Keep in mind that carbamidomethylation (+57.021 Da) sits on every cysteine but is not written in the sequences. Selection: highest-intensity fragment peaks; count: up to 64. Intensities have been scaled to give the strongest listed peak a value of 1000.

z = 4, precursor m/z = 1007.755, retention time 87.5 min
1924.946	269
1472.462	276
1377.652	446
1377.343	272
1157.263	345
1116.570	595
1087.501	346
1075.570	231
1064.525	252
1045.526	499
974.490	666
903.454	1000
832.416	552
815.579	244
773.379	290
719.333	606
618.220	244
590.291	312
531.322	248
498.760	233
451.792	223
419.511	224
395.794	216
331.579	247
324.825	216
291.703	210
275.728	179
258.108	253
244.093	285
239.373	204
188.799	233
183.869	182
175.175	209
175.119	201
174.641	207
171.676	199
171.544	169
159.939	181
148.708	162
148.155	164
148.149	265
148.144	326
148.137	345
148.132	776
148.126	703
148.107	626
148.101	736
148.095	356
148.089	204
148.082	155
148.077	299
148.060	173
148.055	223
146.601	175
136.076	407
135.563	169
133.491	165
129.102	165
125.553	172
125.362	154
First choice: GIDQVALAVSEMDRVTQQNASLVQESAAAAAALEEQASR
Chance of being right: 0.60
Close rivals: none of these (confidence 0.40)
Labelled peaks: 175.119 is y1; 590.291 is y5; 719.333 is y6; 832.416 is y7; 903.454 is y8; 974.490 is y9; 1045.526 is y10; 1116.570 is y11; 1924.946 is b18-17

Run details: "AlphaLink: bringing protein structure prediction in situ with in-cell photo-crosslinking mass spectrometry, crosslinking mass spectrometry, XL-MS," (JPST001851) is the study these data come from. The biological source of the sample is Escherichia coli. Conditions of this sample: run type: fraction series; strain: K12; material: cells; treatment: photo-leucine labelling and in-cell UV crosslinking; dose: 0.75 mM photo-leucine; time: 22 h growth; medium: M9 minimal medium with 0.2% glucose; extract: membrane fraction, crosslinked peptides enriched by SCX and SEC; fraction: SCX20_SEC6. The proteins had been digested by trypsin. The experiment used Orbitrap Fusion Lumos as its mass spectrometer.